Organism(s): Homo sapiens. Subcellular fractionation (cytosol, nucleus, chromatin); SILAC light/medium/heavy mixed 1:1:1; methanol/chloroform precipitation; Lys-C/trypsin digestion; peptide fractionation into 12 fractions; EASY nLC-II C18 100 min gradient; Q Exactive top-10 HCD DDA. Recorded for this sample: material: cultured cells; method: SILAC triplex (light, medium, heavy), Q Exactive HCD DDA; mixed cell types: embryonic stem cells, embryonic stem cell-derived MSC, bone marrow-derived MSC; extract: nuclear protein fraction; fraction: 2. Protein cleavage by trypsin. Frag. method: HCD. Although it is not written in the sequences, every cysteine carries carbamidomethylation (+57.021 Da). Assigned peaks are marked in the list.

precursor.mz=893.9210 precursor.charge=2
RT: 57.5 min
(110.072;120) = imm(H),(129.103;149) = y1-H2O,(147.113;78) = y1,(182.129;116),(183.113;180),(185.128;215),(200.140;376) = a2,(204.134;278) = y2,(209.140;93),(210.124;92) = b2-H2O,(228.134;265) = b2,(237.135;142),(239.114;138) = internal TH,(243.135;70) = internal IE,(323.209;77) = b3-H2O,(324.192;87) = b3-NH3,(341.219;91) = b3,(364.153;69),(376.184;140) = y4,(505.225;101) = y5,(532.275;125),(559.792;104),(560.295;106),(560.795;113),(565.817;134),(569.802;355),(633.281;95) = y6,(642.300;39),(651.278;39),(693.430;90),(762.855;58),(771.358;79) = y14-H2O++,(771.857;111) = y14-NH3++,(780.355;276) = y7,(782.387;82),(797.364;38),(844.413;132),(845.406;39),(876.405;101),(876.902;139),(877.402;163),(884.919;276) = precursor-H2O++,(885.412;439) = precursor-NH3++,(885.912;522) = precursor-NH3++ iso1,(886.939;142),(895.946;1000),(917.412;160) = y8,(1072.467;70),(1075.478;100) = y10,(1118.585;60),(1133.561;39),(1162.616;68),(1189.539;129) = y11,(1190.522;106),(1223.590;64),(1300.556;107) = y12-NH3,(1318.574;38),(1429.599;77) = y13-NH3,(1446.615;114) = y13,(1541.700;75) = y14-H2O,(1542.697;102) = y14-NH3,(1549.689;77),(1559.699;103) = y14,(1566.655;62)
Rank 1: QVIEQNGTHFQEGDGK
Confidence in the match: 0.99
Calculated monoisotopic mass: 1785.8282 Da; Matched intensity: 52%; Bonds covered: 11 of 15; Observed mass: 1785.827 Da; Residues whose order the peaks leave open: Q1-V2, E4-Q5, G7-T8, G13-D14